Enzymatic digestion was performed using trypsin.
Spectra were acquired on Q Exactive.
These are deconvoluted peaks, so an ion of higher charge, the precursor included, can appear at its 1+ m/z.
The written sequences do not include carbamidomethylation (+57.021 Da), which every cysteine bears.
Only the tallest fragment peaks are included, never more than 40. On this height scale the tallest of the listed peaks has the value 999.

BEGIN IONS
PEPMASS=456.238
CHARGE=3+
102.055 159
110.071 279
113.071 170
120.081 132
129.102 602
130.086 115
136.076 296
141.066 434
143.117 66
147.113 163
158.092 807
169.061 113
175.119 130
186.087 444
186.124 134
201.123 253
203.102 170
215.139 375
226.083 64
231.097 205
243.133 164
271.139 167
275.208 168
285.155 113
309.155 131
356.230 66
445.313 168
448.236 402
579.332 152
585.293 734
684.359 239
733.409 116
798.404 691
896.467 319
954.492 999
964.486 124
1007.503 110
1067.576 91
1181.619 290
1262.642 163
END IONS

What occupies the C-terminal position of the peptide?
Arginine (R)

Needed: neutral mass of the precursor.
It is 1365.692 Da, since (m/z − 1.00728) × 3 gives that value.

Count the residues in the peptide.
13 amino acid residues.

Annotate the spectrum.
954.492 [y_8], 158.092 [a_2], 585.293 [y_4], 798.404 [y_6], 186.087 [b_2], 448.236 [y_3], 1181.619 [y_11], 110.071 [Imm-H], 684.359 [y_5], 271.139 [internal-GVN], 175.119 [y_1], 169.061 [b_2-NH3], 285.155 [internal-GGIG], 1067.576 [y_9], 226.083 [b_3-NH3]

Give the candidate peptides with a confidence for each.
1. NAGGIGVNVHCIR | near certain, 99%